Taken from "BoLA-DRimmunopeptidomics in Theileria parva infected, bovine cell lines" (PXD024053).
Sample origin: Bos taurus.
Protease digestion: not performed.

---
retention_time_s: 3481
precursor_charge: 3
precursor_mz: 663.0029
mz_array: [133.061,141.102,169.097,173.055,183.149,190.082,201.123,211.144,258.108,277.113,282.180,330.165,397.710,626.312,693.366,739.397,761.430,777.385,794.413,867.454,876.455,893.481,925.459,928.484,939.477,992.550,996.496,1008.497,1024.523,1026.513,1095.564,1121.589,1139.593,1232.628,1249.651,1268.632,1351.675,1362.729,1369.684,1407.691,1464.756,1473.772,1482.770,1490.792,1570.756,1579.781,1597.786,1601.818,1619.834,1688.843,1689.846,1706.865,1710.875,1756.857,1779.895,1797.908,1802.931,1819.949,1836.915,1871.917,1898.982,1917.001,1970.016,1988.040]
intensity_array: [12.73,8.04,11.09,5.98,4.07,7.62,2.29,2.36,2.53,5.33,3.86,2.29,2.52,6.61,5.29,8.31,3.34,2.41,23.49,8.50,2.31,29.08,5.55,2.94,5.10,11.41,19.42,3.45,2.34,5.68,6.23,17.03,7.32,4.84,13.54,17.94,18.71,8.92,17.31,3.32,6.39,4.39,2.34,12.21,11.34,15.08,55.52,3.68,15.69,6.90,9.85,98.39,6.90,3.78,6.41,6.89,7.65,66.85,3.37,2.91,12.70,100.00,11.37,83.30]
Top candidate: EHLRQFQSLETLDLSGN
How sure: 99%
Elemental formula: C85H135N25O30 | Monoisotopic mass: 1985.9807 Da | Backbone bonds with an ion: 10 of 16 | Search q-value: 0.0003 | Source protein: Leucine rich repeats and immunoglobulin like domains 3 (LRIG3, A0AAA9SF70) | Species: Bos taurus
Fragment annotation: b13 1597.786, b11-H2O 1351.675, b10 1268.632, b11 1369.684, b9-H2O 1121.589, b13-H2O 1579.781, y1 133.061, y2 190.082, b9 1139.593, b14 1710.875, b15 1797.908, b10-NH3^2+ 626.312, b15-H2O 1779.895, b12-H2O 1464.756, y2-NH3 173.055, b8 1026.513, y3 277.113, b7 939.477, b8-H2O 1008.497, b16-H2O 1836.915, b12 1482.770, int. SLE 330.165
Further peaks fit a co-eluting peptide: APISEQIQEVVTFREKN (3+, m/z 663.35): b2 169.097, b3 282.180, y5 693.366, b7 739.397, y6 794.413, b8 867.454, y7 893.481, y8 992.550, b9 996.496, b10 1095.564, y10 1249.651, y11 1362.729, y12 1490.792, y13 1619.834, y14 1706.865, y15 1819.949, y16 1917.001